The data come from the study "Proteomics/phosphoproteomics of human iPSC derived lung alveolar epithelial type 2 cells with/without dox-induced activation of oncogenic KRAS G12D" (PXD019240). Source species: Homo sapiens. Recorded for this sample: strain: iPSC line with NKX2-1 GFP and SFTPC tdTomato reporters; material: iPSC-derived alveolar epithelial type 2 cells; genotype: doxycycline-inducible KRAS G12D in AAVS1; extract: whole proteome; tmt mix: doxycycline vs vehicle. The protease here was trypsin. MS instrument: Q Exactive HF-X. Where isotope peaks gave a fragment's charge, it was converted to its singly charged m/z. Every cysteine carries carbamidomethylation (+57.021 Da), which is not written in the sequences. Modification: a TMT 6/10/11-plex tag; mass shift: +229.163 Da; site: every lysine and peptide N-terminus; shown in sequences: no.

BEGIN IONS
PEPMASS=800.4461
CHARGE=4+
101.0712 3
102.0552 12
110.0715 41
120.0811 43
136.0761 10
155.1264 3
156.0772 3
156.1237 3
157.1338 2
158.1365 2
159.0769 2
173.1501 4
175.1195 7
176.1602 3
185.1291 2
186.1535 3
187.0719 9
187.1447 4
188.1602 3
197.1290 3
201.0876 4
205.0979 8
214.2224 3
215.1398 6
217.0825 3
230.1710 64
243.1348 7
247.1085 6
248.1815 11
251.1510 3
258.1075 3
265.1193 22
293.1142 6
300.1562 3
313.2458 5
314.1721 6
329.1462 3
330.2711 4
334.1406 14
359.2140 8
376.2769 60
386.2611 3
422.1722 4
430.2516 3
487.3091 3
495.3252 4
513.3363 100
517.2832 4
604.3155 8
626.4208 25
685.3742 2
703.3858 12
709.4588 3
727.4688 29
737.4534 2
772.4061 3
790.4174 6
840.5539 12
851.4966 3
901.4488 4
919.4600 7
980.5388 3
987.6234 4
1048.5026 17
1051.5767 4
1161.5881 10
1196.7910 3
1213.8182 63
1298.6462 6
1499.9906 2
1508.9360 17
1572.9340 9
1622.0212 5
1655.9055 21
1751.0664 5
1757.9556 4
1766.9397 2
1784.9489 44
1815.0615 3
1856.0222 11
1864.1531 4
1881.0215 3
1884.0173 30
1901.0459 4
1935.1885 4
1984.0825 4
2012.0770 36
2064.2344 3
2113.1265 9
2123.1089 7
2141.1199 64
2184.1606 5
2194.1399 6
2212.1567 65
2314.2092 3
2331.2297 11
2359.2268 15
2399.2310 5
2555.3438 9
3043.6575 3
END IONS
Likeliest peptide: EASSVSEELHKEVQEAFLTLHK, probability 99%
Mods: only the fixed ones
Monoisotopic mass: 3197.7541 Da
Precursor mass error: +0.4 ppm
Share of listed intensity explained: 74%
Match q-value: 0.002
Measured neutral mass: 3197.755 Da
Residues the ladder does not order: none
Peak labels:
- 376.2769: y1
- 513.3363: y2
- 626.4208: y3
- 727.4688: y4
- 840.5539: y5
- 987.6234: y6
- 359.2140: b1
- 430.2516: b2
- 517.2832: b3
- 604.3155: b4
- 703.3858: b5
- 790.4174: b6
- 919.4600: b7
- 1048.5026: b8
- 1161.5881: b9
- 1298.6462: b10
- 1655.9055: b11
- 1784.9489: b12
- 1884.0173: b13
- 2012.0770: b14
- 2141.1199: b15
- 2212.1567: b16
- 2359.2268: b17
- 495.3252: y2-18
- 709.4588: y4-18
- 685.3742: b5-18
- 772.4061: b6-18
- 901.4488: b7-18
- 1766.9397: b12-18
- 2123.1089: b15-18
- 2194.1399: b16-18
- 2555.3438: b19-18
- 1856.0222: a13
- 1984.0825: a14
- 2113.1265: a15
- 2184.1606: a16
- 2331.2297: a17
- 159.0769: int. AS
- 187.1447: int. LT-28
- 197.1290: int. LT-18
- 201.0876: int. EA
- 215.1398: int. LT
- 217.0825: int. SE
- 243.1348: int. EL
- 251.1510: int. LH
- 258.1075: int. QE
- 329.1462: int. QEA
- 487.3091: int. KE
- 737.4534: int. ELHK
- 101.0712: imm(Q)
- 102.0552: imm(E)
- 110.0715: imm(H)
- 120.0811: imm(F)
- 230.1710: intact tag